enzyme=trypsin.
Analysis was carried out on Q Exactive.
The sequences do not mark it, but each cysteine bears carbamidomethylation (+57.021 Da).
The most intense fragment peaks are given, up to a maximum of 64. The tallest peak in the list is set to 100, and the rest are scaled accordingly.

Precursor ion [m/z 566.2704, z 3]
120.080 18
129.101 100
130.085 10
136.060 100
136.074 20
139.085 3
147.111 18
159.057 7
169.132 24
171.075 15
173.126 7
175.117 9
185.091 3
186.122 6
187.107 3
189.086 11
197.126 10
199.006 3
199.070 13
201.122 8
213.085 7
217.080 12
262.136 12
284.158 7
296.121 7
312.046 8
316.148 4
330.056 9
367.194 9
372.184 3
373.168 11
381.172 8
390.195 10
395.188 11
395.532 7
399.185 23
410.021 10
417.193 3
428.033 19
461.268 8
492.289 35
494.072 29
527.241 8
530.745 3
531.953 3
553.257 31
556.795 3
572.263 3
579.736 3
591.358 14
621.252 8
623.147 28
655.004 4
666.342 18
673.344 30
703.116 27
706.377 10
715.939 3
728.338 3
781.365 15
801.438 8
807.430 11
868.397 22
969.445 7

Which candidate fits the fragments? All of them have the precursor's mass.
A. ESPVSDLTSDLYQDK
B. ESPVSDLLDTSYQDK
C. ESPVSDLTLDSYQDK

Answer: A (ESPVSDLTSDLYQDK). b and y ion matches: 10 for A, 7 for B and 8 for C.

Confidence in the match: 99%
Fragment ions: y1-H2O 129.101 | y4 553.257 | int. PVSD 399.185 | y7 868.397 | immonium Y 136.074 | y5 666.342 | y1 147.111 | y6 781.365 | b2-H2O 199.070 | y2 262.136 | b2 217.080 | a2 189.086 | b4-H2O 395.188 | y3-NH3 373.168 | y1-NH3 130.085 | y3 390.195 | int. SPV 284.158 | b3-H2O 296.121 | y8 969.445 | int. SDL 316.148 | y3-H2O 372.184 | int. SDLT 417.193 | b7 728.338